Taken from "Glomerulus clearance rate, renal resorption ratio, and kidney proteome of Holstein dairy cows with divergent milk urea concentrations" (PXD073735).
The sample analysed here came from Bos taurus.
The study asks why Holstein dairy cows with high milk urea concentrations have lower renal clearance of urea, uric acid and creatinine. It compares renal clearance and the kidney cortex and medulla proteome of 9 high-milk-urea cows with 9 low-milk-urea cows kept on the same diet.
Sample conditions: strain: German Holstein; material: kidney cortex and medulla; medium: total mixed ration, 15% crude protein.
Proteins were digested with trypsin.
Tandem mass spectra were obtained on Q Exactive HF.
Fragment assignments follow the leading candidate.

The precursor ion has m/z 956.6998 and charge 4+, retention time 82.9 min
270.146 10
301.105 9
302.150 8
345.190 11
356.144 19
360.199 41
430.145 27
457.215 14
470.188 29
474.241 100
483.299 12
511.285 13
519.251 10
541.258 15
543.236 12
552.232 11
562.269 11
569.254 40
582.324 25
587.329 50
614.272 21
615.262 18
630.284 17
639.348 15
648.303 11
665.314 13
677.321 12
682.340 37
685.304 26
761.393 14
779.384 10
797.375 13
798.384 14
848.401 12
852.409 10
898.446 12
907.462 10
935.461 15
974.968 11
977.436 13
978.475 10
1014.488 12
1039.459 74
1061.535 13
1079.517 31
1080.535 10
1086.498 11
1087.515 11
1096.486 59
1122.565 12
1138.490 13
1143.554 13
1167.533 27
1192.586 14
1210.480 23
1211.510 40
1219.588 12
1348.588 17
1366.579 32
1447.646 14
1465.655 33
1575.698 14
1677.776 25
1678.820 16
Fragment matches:
y3 +NAR	360.20
y4 +N	474.24
y5 +L	587.33
y9	1039.46
y10 +G	1096.49
y11 +A	1167.53
y17	1677.78
b7	648.30
b8 +I	761.39
b11 +M[Oxidation]DD	1138.49
b13 +VE	1366.58
b14 +V	1465.66
y4-NH3	457.22
b7-H2O	630.28
b13-H2O	1348.59
b14-H2O	1447.65
GPF internal	302.15
PEE internal	356.14
PEEN internal	470.19
PGVSGL internal	511.29
PEENV internal	569.25
PEENVL internal	682.34
Match: ASSTGMIIM[Oxidation]DDVEVPEENVLPGVSGLAGPFGC[Trioxidation]LNNAR (confidence 0.35)